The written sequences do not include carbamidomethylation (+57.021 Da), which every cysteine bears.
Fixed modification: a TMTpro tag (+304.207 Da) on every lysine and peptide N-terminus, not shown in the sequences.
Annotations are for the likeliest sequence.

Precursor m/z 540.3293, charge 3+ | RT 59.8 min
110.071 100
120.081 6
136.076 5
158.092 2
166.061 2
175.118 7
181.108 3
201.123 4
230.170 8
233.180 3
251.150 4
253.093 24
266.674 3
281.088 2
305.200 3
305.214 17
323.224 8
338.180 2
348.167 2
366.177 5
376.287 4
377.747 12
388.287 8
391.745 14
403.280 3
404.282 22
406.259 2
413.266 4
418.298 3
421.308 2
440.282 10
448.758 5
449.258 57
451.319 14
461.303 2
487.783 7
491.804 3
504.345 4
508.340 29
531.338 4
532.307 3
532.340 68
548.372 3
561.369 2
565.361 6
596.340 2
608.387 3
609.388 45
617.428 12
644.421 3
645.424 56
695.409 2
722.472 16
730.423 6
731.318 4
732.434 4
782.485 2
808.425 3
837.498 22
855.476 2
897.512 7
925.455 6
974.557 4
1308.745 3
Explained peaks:
110.071  imm(H)
251.150  internal IH
253.093  internal HD
305.200  y3^2+
305.214  cleaved tag
366.177  internal IHD
376.287  a1
391.745  b4^2+
404.282  b1
449.258  b5^2+
451.319  y1
487.783  y6^2+
504.345  a2
508.340  y2
532.340  b2
609.388  y3
617.428  a3
645.424  b3
722.472  y4
782.485  b4
837.498  y5
897.512  b5
974.557  y6
Putative peptide: VQIHDITGK (confidence 99%)
Mods: only the fixed ones; Elemental formula: C60[13C]14H125N15[15N]4O20; Error: -2.4 ppm; Share of listed intensity explained: 76%; Bond coverage: 8 of 8; Termini: one end was not made by the enzyme; Order not shown by the fragments: none

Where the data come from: Derived from Homo sapiens. Digestion: trypsin. Spectra from Orbitrap Exploris 480, fragmentation method HCD.